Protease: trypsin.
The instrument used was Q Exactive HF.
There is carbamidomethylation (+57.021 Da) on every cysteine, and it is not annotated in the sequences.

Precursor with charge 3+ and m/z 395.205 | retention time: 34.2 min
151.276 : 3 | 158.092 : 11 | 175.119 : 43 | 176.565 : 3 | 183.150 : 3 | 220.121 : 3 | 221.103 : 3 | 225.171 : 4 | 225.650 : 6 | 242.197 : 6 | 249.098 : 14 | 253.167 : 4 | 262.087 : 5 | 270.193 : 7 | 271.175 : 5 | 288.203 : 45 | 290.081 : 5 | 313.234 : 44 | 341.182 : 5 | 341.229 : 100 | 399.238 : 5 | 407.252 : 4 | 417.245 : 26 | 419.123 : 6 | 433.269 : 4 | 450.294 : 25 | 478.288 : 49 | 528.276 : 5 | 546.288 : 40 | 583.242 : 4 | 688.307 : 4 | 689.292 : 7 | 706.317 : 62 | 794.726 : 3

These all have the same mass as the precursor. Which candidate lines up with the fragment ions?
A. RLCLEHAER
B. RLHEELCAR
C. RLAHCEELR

Candidate C, RLAHCEELR. Tally of matched b and y ions: 2 for A, 3 for B and 8 for C.

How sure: confident, 99%
Peak assignments: 158.092 = y_1-NH3, 175.119 = y_1, 242.197 = a_2, 253.167 = b_2-NH3, 262.087 = internal CE-CO, 270.193 = b_2, 271.175 = y_2-NH3, 288.203 = y_2, 290.081 = internal CE, 313.234 = a_3, 341.229 = b_3, 399.238 = y_3-H2O, 417.245 = y_3, 419.123 = internal CEE, 450.294 = a_4, 478.288 = b_4, 528.276 = y_4-H2O, 546.288 = y_4, 688.307 = y_5-H2O, 689.292 = y_5-NH3, 706.317 = y_5